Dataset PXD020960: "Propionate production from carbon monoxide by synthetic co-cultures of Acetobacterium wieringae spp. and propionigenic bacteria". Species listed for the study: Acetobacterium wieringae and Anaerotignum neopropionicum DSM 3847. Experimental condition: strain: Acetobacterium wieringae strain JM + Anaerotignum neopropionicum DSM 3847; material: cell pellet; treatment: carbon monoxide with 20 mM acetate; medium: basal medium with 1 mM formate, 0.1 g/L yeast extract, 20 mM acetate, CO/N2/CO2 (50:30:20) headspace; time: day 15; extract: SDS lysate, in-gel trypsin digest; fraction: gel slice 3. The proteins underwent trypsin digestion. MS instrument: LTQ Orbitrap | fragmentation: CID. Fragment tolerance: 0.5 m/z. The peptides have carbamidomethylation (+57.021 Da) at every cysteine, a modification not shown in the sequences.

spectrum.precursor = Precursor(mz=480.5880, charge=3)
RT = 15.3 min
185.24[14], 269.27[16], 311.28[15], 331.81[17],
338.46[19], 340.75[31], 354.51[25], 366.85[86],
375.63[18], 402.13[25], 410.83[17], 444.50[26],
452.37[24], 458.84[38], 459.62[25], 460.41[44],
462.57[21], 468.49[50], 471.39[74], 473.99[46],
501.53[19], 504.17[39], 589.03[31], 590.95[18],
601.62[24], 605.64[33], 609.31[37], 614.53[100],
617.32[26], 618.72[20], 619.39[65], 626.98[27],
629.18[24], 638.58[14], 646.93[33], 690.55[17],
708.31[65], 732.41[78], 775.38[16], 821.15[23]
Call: LVSHATVIDNNEK
Probability correct: 99%
Modified residues: none
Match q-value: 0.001
Order taken from the database: L1-V2, S3-T6, N10-K13
Fragment assignments:
185.24[14] <a2>, 269.27[16] <unknown>, 311.28[15] <unknown>, 331.81[17] <unknown>,
338.46[19] <unknown>, 340.75[31] <unknown>, 354.51[25] <b7(2+)>, 366.85[86] <y6(2+)>,
375.63[18] <unknown>, 402.13[25] <unknown>, 410.83[17] <unknown>, 444.50[26] <unknown>,
452.37[24] <unknown>, 458.84[38] <unknown>, 459.62[25] <unknown>, 460.41[44] <unknown>,
462.57[21] <unknown>, 468.49[50] <b9(2+)>, 471.39[74] <unknown>, 473.99[46] <unknown>,
501.53[19] <unknown>, 504.17[39] <y4>, 589.03[31] <unknown>, 590.95[18] <unknown>,
601.62[24] <unknown>, 605.64[33] <unknown>, 609.31[37] <b6>, 614.53[100] <y11(2+)>,
617.32[26] <unknown>, 618.72[20] <unknown>, 619.39[65] <y5>, 626.98[27] <unknown>,
629.18[24] <unknown>, 638.58[14] <unknown>, 646.93[33] <unknown>, 690.55[17] <unknown>,
708.31[65] <b7>, 732.41[78] <y6>, 775.38[16] <unknown>, 821.15[23] <unknown>